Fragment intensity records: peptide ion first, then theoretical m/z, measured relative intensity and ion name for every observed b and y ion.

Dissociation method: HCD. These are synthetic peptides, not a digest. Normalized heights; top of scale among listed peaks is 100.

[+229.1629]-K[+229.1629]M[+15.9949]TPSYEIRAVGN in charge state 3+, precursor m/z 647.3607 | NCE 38
133.061	28	y1+
190.082	28	y2+
289.151	6	y3+
294.218	67	b1++
360.188	3	y4+
367.735	22	b2++
418.259	28	b3++
510.302	24	b5++
516.289	7	y5+
553.285	6	y10++
587.428	19	b1+
591.833	22	b6++
629.373	81	y6+
656.355	73	b7++
712.897	10	b8++
758.416	15	y7+
921.479	15	y8+
1008.511	19	y9+
1105.564	100	y10+
1206.611	10	y11+

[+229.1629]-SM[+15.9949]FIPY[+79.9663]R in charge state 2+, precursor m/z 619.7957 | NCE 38
175.119	100	y1+
317.202	36	b1+
418.149	5	y2+
464.238	12	b2+
515.201	67	y3+
611.306	40	b3+
628.285	22	y4+
724.390	23	b4+
775.354	23	y5+
922.389	2	y6+
1064.473	3	b6+

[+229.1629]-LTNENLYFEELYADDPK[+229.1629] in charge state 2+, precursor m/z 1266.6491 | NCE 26
343.254	3	b1+
376.276	2	y1+
444.302	1	b2+
473.328	100	y2+
558.345	2	b3+
588.355	15	y3+
687.387	3	b4+
703.382	3	y4+
774.419	4	y5+
801.430	2	b5+
914.514	5	b6+
937.483	3	y6+
1050.567	2	y7+
1077.578	4	b7+
1179.609	1	y8+
1224.646	2	b8+
1308.652	1	y9+
1353.689	1	b9+
1455.720	2	y10+
1482.731	1	b10+

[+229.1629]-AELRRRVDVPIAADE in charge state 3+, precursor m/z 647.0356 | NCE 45
148.060	81	y1+
263.087	83	y2+
301.207	32	b1+
334.124	3	y3+
350.221	8	b4++
405.162	3	y4+
428.272	20	b5++
430.250	100	b2+
506.322	20	b6++
555.857	31	b7++
613.370	39	b8++
662.904	5	b9++
699.435	7	b4+
711.431	10	b10++
767.973	8	b11++

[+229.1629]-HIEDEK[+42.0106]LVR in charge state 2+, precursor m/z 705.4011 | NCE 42
175.119	100	y1+
274.187	9	y2+
362.695	4	b4++
367.229	55	b1+
387.271	5	y3+
480.313	17	b2+
557.377	25	y4+
609.356	10	b3+
686.420	55	y5+
724.383	25	b4+
801.446	14	y6+
853.425	17	b5+
930.489	12	y7+
1023.531	13	b6+
1043.573	20	y8+
1136.615	2	b7+

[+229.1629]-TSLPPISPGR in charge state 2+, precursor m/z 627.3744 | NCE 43
175.119	42	y1+
329.193	33	y3+
331.218	31	b1+
362.211	4	y7++
416.225	17	y4+
418.250	87	b2+
529.309	4	y5+
531.334	100	b3+
626.362	15	y6+
628.387	10	b4+
723.415	59	y7+
836.499	5	y8+
838.524	2	b6+
923.531	13	y9+
925.556	3	b7+

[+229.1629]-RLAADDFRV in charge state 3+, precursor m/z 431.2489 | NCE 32
118.086	1	y1+
193.639	4	b1++
285.700	1	b3++
321.218	1	b4++
378.732	20	b5++
421.256	33	y3+
436.245	100	b6++
509.780	4	b7++
536.283	6	y4+
651.310	5	y5+
722.347	4	y6+
793.384	1	y7+

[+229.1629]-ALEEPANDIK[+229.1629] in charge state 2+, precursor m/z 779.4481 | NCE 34
301.207	51	b1+
376.276	48	y1+
414.291	35	b2+
443.763	3	y6++
489.360	100	y2+
543.334	58	b3+
604.387	11	y3+
672.377	93	b4+
718.430	11	y4+
769.429	5	b5+
789.467	5	y5+
840.466	8	b6+
886.520	80	y6+
954.509	7	b7+
1015.562	19	y7+
1069.536	53	b8+
1144.605	18	y8+
1182.620	9	b9+
1257.689	16	y9+

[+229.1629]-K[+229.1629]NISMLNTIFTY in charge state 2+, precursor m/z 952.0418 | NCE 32
182.081	3	y1+
283.129	9	y2+
430.197	3	y3+
573.359	12	b6++
587.428	3	b1+
630.381	44	b7++
680.905	100	b8++
701.471	3	b2+
737.447	41	b9++
810.981	19	b10++
814.555	2	b3+
861.505	7	b11++
1032.628	4	b5+
1145.712	3	b6+
1259.755	4	b7+
1360.802	3	b8+
1473.886	2	b9+

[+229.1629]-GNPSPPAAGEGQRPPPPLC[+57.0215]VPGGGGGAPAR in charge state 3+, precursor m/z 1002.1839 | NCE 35
175.119	29	y1+
287.192	29	b1+
343.209	10	y3+
401.235	95	b2+
498.287	14	b3+
585.319	86	b4+
642.332	5	y8+
681.851	19	y15++
724.876	52	b13++
730.377	14	y16++
773.402	5	b14++
778.904	19	y17++
796.406	52	y10+
850.462	10	b7+
856.954	10	y18++
895.474	10	y11+
921.499	19	b8+
949.494	43	y20++
975.523	5	b18++
978.521	5	b9+
1042.526	10	y22++
1055.539	29	b19++
1078.045	10	y23++
1105.073	10	b20++
1107.563	14	b10+
1113.563	5	y24++
1162.090	24	y25++
1210.616	90	y26++
1254.132	14	y27++
1265.642	19	y14+
1292.643	10	b12+
1302.659	62	y28++
1331.672	5	b27++
1359.680	10	y29++
1362.695	29	y15+
1415.716	10	b29++
1459.747	19	y16+
1556.800	100	y17+